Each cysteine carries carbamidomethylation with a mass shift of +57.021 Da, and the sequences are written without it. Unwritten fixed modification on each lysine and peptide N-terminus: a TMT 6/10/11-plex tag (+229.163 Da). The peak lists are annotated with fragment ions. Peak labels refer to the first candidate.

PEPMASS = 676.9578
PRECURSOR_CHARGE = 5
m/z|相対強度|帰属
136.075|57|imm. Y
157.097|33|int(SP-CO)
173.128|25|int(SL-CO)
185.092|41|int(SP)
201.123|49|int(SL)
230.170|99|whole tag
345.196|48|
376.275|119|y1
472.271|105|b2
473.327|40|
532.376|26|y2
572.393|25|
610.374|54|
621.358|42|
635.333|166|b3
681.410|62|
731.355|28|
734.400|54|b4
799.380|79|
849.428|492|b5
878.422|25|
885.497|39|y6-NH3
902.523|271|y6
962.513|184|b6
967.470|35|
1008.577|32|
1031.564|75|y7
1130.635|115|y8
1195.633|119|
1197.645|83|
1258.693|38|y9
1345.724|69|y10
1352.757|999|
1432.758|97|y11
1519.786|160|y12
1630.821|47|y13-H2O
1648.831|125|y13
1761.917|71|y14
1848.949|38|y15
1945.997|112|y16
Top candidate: QNYVDLVSSLSPSLESSSQVEPGTDRK (99%)
Formula: C139[13C]8H240N36[15N]2O52; Calculated monoisotopic mass: 3379.7513 Da; Precursor error: +0.4 ppm; Bond coverage: 18 of 26; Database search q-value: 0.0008; Organism: Homo sapiens; Order taken from the database: Q1-N2, V7-S11, P22-D25

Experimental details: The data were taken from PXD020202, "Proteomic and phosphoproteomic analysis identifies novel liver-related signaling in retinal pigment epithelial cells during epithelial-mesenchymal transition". The biological source of the sample is Homo sapiens. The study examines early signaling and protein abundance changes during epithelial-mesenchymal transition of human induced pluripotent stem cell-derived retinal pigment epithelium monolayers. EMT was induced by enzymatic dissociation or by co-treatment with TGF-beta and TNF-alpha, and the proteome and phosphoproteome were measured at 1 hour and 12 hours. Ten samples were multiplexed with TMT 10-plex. Recorded for this sample: strain: hiPSC-derived retinal pigment epithelium (from IMR-90 fibroblast iPSCs); material: cells. Peptides were produced with trypsin as the protease. The experiment used Q Exactive as its mass spectrometer. Processing: isotope clusters collapsed and converted to charge 1; other peaks left as measured.